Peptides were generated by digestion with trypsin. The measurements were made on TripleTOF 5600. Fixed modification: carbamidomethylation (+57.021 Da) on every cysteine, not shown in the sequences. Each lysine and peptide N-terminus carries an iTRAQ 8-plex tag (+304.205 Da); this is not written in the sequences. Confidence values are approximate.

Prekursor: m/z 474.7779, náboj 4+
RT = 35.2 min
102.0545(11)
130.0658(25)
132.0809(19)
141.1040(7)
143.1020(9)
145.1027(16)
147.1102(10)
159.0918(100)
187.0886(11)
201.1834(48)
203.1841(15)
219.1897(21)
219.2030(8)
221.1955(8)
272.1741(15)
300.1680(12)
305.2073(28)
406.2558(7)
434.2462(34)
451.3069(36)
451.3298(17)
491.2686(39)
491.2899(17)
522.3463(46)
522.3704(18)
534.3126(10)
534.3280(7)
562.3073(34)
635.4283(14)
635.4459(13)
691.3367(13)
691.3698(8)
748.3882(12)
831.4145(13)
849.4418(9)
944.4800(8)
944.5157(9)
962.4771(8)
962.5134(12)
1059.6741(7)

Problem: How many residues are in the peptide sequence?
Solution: It contains 12 residues.

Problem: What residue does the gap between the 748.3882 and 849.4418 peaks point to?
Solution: gap=101.0536; residue=threonine (T); residue mass=101.0477

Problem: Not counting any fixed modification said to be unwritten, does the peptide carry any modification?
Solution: No, there is none to report.

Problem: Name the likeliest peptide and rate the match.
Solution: EGAEGTIWLLAK, confident, 99%

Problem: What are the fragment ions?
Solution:
- imm(W), 159.09
- y2, 522.35
- b2, 491.27
- b3, 562.31
- y1, 451.33
- b6-H2O, 831.41
- y3, 635.45
- b7, 962.51
- b5, 748.39
- imm(E), 102.05
- a3, 534.31
- b6, 849.44
- b7-H2O, 944.52
- b4, 691.37
- a1, 406.26

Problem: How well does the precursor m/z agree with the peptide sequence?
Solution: Against the calculated m/z of 474.7817, the error is -8.0 ppm.

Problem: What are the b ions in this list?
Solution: b2, b3, b4, b5, b6 and b7.

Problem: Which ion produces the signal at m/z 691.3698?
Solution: m/z 691.3698 is labelled b4, which refers to the first 4 residues (EGAE), charge 1+.

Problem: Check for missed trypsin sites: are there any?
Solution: None present.